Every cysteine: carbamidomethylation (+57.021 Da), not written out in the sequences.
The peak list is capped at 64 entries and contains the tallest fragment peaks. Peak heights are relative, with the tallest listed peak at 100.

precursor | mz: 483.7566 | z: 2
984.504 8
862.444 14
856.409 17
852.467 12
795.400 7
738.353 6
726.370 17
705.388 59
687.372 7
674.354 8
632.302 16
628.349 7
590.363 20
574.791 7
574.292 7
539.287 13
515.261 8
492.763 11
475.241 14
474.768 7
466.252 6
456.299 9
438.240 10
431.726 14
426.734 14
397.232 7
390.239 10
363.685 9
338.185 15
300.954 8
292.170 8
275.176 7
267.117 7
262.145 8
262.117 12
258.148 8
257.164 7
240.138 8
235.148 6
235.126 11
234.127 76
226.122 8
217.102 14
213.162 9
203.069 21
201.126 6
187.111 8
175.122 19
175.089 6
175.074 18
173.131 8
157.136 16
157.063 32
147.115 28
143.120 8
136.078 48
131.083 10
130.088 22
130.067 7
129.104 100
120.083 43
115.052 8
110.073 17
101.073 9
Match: NFDSIKDK (0.99)
Modifications: none | Molecular formula: C42H67N11O15 | Calculated monoisotopic mass: 965.4818 Da | Mass error: +17.4 ppm | Matched intensity: 43% | Precursor neutral mass: 965.499 Da
Ion assignments:
984.504 8 <unknown>
862.444 14 <unknown>
856.409 17 <unknown>
852.467 12 <y7>
795.400 7 <unknown>
738.353 6 <unknown>
726.370 17 <unknown>
705.388 59 <y6>
687.372 7 <y6-H2O>
674.354 8 <unknown>
632.302 16 <unknown>
628.349 7 <unknown>
590.363 20 <y5>
574.791 7 <unknown>
574.292 7 <unknown>
539.287 13 <unknown>
515.261 8 <unknown>
492.763 11 <unknown>
475.241 14 <p-NH3++>
474.768 7 <unknown>
466.252 6 <unknown>
456.299 9 <unknown>
438.240 10 <unknown>
431.726 14 <unknown>
426.734 14 <y7++>
397.232 7 <unknown>
390.239 10 <y3>
363.685 9 <unknown>
338.185 15 <unknown>
300.954 8 <unknown>
292.170 8 <unknown>
275.176 7 <unknown>
267.117 7 <unknown>
262.145 8 <y2>
262.117 12 <b2>
258.148 8 <unknown>
257.164 7 <unknown>
240.138 8 <unknown>
235.148 6 <unknown>
235.126 11 <unknown>
234.127 76 <a2>
226.122 8 <unknown>
217.102 14 <unknown>
213.162 9 <unknown>
203.069 21 <unknown>
201.126 6 <unknown>
187.111 8 <unknown>
175.122 19 <unknown>
175.089 6 <unknown>
175.074 18 <unknown>
173.131 8 <unknown>
157.136 16 <unknown>
157.063 32 <unknown>
147.115 28 <y1>
143.120 8 <unknown>
136.078 48 <unknown>
131.083 10 <unknown>
130.088 22 <y1-NH3>
130.067 7 <unknown>
129.104 100 <y1-H2O>
120.083 43 <immonium F>
115.052 8 <unknown>
110.073 17 <unknown>
101.073 9 <unknown>

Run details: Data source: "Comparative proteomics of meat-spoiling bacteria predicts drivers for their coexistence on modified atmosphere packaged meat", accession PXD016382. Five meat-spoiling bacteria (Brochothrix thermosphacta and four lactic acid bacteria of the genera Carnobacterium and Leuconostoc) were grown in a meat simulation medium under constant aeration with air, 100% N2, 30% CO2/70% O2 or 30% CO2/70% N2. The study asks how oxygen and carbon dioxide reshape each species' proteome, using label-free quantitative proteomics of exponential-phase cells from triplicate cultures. The sample: material: bacterial cells; medium: meat simulation medium; time: exponential growth phase. The protease used was trypsin. Fragmentation was carried out by HCD, with Q Exactive HF-X as the instrument.